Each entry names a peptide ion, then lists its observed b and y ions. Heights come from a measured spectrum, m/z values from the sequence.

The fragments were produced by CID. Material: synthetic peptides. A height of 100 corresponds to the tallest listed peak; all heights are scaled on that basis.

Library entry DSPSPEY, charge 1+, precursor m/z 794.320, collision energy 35
- 387.15; 1.0 "b4"
- 408.18; 65.0 "y3"
- 484.20; 1.0 "b5"
- 495.21; 2.0 "y4"
- 592.26; 100.0 "y5"
- 613.25; 14.0 "b6"
- 679.29; 3.0 "y6"

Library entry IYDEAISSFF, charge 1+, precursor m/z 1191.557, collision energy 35
- 392.18; 4.5 "b3"
- 487.22; 2.3 "y4"
- 521.22; 2.3 "b4"
- 592.26; 25.0 "b5"
- 600.30; 10.2 "y5"
- 671.34; 4.5 "y6"
- 705.35; 47.7 "b6"
- 792.38; 14.8 "b7"
- 800.38; 3.4 "y7"
- 879.41; 33.0 "b8"
- 915.41; 2.3 "y8"
- 1026.48; 100.0 "b9"

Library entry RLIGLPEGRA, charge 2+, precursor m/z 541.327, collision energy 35
- 246.16; 1.0 "y2"
- 270.19; 2.0 "b2"
- 303.18; 82.0 "y3"
- 325.72; 7.0 "b6++"
- 383.28; 4.0 "b3"
- 406.73; 1.0 "y8++"
- 418.75; 74.0 "b8++"
- 440.30; 8.0 "b4"
- 463.28; 2.0 "y9++"
- 496.80; 61.0 "b9++"
- 529.27; 22.0 "y5"
- 553.38; 34.0 "b5"
- 642.36; 3.0 "y6"
- 650.43; 10.0 "b6"
- 699.38; 9.0 "y7"
- 779.48; 100.0 "b7"
- 812.46; 11.0 "y8"
- 836.50; 12.0 "b8"
- 925.55; 18.0 "y9"

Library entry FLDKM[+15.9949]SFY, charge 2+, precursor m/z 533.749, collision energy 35
- 182.08; 51.0 "y1"
- 261.16; 15.0 "b2"
- 329.15; 8.0 "y2"
- 346.16; 1.0 "y5++"
- 369.68; 3.0 "b6++"
- 376.19; 4.0 "b3"
- 403.67; 3.0 "y6++"
- 416.18; 2.0 "y3"
- 443.21; 59.0 "b7++"
- 460.22; 5.0 "y7++"
- 504.28; 5.0 "b4"
- 563.22; 2.0 "y4"
- 651.32; 5.0 "b5"
- 691.31; 5.0 "y5"
- 738.35; 10.0 "b6"
- 806.34; 56.0 "y6"
- 885.42; 100.0 "b7"
- 919.42; 3.0 "y7"

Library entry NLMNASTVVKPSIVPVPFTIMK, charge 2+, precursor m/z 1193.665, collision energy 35
- 492.29; 2.0 "y4"
- 544.25; 4.0 "b5"
- 732.33; 1.0 "b7"
- 736.41; 29.0 "y6"
- 778.47; 4.0 "y14++"
- 831.40; 6.0 "b8"
- 835.47; 1.0 "y7"
- 878.53; 4.0 "y16++"
- 922.04; 2.0 "y17++"
- 930.47; 10.0 "b9"
- 932.53; 34.0 "y8"
- 957.56; 2.0 "y18++"
- 1014.58; 6.0 "y19++"
- 1031.60; 12.0 "y9"
- 1058.57; 2.0 "b10"
- 1080.10; 7.0 "y20++"
- 1136.64; 2.0 "y21++"
- 1144.68; 2.0 "y10"
- 1155.62; 1.0 "b11"
- 1231.71; 4.0 "y11"
- 1328.76; 100.0 "y12"
- 1355.74; 5.0 "b13"
- 1454.80; 19.0 "b14"
- 1456.86; 36.0 "y13"
- 1555.93; 29.0 "y14"
- 1650.92; 24.0 "b16"
- 1655.00; 8.0 "y15"
- 1756.04; 4.0 "y16"
- 1843.08; 4.0 "y17"
- 1895.05; 2.0 "b18"
- 1996.09; 1.0 "b19"

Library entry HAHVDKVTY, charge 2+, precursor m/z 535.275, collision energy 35
- 182.08; 19.0 "y1"
- 209.10; 26.0 "b2"
- 283.13; 27.0 "y2"
- 313.16; 3.0 "y5++"
- 344.68; 8.0 "b6++"
- 346.16; 6.0 "b3"
- 382.20; 3.0 "y3"
- 394.21; 19.0 "b7++"
- 431.23; 21.0 "y7++"
- 444.74; 100.0 "b8++"
- 445.23; 51.0 "b4"
- 466.75; 13.0 "y8++"
- 510.29; 52.0 "y4"
- 560.26; 6.0 "b5"
- 625.32; 9.0 "y5"
- 688.35; 10.0 "b6"
- 724.39; 10.0 "y6"
- 787.42; 22.0 "b7"
- 861.45; 31.0 "y7"
- 888.47; 13.0 "b8"
- 932.48; 1.0 "y8"

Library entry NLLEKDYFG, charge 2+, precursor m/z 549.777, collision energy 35
- 223.11; 10.0 "y2"
- 228.13; 28.0 "b2"
- 341.22; 35.0 "b3"
- 386.17; 7.0 "y3"
- 436.21; 6.0 "y7++"
- 438.73; 3.0 "b7++"
- 470.26; 26.0 "b4"
- 492.76; 7.0 "y8++"
- 501.20; 4.0 "y4"
- 512.26; 52.0 "b8++"
- 598.36; 1.0 "b5"
- 629.29; 11.0 "y5"
- 713.38; 3.0 "b6"
- 758.34; 52.0 "y6"
- 871.42; 100.0 "y7"
- 876.45; 28.0 "b7"